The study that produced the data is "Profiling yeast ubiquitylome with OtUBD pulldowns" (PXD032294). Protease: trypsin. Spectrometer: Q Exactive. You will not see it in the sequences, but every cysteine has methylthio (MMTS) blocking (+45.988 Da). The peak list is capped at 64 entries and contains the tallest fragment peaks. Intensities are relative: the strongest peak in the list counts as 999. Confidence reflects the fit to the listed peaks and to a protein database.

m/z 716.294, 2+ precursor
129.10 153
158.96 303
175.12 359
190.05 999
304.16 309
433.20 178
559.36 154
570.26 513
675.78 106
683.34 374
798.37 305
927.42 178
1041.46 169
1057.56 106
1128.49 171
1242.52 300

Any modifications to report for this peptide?
Yes, modified as follows: acetylation on the N-terminus and oxidation on M1.

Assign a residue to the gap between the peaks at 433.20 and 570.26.
The residue matching the gap of 137.06 is histidine (H), residue mass 137.06.

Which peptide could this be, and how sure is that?
[Acetyl]-M[Oxidation]NSNEDIHEER
Assignment confidence: firm

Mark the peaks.
175.12 -> y1 | 190.05 -> b1 | 304.16 -> y2 | 433.20 -> y3 | 570.26 -> y4 | 683.34 -> y5 | 798.37 -> y6 | 927.42 -> y7 | 1041.46 -> y8 | 1128.49 -> y9

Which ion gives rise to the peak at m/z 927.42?
The ion observed at m/z 927.42 is y7. It represents the last 7 residues (EDIHEER), charge 1+.